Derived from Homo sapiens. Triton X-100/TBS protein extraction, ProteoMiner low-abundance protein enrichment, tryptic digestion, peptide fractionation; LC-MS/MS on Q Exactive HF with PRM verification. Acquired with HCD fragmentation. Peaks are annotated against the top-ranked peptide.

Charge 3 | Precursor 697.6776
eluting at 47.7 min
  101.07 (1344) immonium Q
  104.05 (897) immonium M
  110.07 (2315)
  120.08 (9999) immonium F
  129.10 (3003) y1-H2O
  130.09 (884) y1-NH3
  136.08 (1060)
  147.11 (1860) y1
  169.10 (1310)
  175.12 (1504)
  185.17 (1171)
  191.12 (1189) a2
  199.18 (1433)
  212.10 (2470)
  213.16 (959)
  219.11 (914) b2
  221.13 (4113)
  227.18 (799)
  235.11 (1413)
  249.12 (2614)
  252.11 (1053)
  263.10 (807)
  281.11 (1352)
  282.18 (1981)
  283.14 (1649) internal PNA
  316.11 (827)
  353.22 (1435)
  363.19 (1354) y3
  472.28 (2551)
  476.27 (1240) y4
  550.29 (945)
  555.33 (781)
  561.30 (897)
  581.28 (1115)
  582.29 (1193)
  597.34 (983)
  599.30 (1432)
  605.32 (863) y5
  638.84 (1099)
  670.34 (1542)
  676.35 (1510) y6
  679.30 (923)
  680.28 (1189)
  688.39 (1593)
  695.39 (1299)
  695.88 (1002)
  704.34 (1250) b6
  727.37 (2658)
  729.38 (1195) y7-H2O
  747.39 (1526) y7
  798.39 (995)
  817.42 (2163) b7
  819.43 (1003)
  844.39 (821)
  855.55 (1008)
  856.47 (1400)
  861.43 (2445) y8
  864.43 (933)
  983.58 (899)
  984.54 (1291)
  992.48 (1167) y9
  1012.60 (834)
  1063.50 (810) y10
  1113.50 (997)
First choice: FANKQDLPNAMNAAEITDK (near certain)
Modifications: none; Formula: C89H143N25O31S; Theoretical neutral mass: 2090.0103 Da; Cleavages seen: 12 of 18